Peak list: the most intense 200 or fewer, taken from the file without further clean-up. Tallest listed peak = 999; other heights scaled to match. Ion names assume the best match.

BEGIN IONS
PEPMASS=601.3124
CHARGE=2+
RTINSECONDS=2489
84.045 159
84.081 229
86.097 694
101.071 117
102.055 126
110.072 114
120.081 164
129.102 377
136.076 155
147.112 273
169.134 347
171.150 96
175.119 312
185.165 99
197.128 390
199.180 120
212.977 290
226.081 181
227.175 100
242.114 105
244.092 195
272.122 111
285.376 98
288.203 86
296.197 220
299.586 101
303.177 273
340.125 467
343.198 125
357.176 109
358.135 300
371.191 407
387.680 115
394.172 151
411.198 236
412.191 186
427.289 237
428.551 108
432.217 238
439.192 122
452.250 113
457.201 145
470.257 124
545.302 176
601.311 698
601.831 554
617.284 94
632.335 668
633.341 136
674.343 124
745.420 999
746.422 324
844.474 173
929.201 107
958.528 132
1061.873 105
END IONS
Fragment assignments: y1+ = 175.119; y2+ = 303.177; y3+ = 432.217; y4+ = 545.302; y5+ = 632.335; y6+ = 745.420; y7+ = 844.474; y8+ = 958.528; b2+ = 244.092; b3+ = 358.135; b4+ = 457.201; b2-H2O+ = 226.081; b3-H2O+ = 340.125; b4-H2O+ = 439.192; a1+ = 102.055; precursor++ = 601.311; internal LEQ = 371.191; E-H2O immonium = 84.045; L/I immonium = 86.097; Q immonium = 101.071; y5+ M+1 = 633.341; y6+ M+1 = 746.422
Peptide matches:
1. ENNVLSLEQR: 0.99
Elemental formula: C49H84N16O19; Share of listed intensity explained: 54%; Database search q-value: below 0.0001; Precursor neutral mass: 1200.610 Da; Stretches of unproven order: E1-N2

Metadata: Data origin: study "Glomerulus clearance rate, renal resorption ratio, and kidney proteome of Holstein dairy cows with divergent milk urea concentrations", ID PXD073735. In terms of species, the sample is from Bos taurus. Recorded for this sample: strain: German Holstein; material: kidney cortex and medulla; medium: total mixed ration, 15% crude protein. Digested with trypsin. The peptides were measured on Q Exactive HF.